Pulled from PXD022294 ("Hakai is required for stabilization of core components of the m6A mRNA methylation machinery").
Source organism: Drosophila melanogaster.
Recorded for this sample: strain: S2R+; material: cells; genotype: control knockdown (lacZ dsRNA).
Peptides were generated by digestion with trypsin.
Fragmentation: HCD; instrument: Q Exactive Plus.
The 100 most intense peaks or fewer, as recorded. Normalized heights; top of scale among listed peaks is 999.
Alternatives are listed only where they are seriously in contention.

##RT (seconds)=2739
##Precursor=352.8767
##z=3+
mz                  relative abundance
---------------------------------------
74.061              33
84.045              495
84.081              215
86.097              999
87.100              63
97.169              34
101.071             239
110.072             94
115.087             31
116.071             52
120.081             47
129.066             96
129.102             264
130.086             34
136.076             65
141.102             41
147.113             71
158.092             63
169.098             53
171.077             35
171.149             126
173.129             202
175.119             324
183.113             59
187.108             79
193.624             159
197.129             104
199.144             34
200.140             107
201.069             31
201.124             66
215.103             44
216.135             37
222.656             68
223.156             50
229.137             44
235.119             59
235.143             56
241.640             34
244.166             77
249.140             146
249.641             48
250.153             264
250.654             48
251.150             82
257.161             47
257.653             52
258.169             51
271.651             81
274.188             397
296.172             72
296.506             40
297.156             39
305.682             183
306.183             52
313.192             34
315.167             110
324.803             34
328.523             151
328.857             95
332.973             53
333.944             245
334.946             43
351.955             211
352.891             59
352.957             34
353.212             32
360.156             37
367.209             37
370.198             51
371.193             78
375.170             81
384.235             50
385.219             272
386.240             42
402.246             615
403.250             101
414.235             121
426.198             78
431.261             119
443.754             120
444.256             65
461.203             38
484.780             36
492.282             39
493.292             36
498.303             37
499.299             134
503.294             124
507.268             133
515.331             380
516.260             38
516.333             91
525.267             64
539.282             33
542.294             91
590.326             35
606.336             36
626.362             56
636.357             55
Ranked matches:
- AKDVQLQVR, almost certain, 99%
Molecular formula: C45H81N15O14
Observed mass: 1055.608 Da
Residues whose order the peaks leave open: none
Explained peaks:
* 175.119 = y1
* 274.188 = y2
* 402.246 = y3
* 515.331 = y4
* 258.169 = y4^2
* 493.292 = y8^2
* 200.140 = b2
* 315.167 = b3
* 414.235 = b4
* 542.294 = b5
* 271.651 = b5^2
* 158.092 = y1-17
* 257.161 = y2-17
* 384.235 = y3-18
* 385.219 = y3-17
* 498.303 = y4-17
* 626.362 = y5-17
* 484.780 = y8-17^2
* 183.113 = b2-17
* 297.156 = b3-18
* 525.267 = b5-17
* 386.240 = a4
* 84.045 = immonium Q-17
* 84.081 = immonium K-17
* 86.097 = immonium L/I
* 101.071 = immonium Q
* 87.100 = immonium L/I iso1
* 403.250 = y3 iso1
* 516.333 = y4 iso1